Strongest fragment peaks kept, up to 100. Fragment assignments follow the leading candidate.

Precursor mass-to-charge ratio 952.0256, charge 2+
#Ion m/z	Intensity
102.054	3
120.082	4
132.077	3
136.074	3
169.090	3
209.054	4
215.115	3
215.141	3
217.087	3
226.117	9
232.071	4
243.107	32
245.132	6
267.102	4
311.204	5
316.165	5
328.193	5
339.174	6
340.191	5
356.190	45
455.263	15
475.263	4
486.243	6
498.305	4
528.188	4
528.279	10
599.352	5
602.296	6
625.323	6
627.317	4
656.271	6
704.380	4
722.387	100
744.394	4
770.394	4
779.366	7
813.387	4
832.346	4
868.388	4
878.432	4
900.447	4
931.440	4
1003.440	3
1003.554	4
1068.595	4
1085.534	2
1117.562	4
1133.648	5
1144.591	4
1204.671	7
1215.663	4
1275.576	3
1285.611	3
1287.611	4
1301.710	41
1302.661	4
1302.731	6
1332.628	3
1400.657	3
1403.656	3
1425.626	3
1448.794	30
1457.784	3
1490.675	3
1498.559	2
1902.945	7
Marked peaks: 120.08 -> F immonium, 215.12 -> a2, 226.12 -> internal-QP, 243.11 -> b2, 316.17 -> internal-FPA, 328.19 -> a3, 356.19 -> b3, 455.26 -> b4, 528.28 -> y4, 625.32 -> y5, 704.38 -> y6-18, 722.39 -> y6, 1133.65 -> y10, 1204.67 -> y11, 1301.71 -> y12, 1448.79 -> y13
Peptide: NQIVFPAGILQPPFFSK (high)
Theoretical neutral mass: 1902.0404 Da
Precursor error: -1.9 ppm
Share of listed intensity explained: 61%
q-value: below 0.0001

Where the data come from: The sample was sourced from Sus scrofa domesticus. Sample conditions: material: spermatozoa. The digest was prepared with trypsin. Recorded on TripleTOF 5600.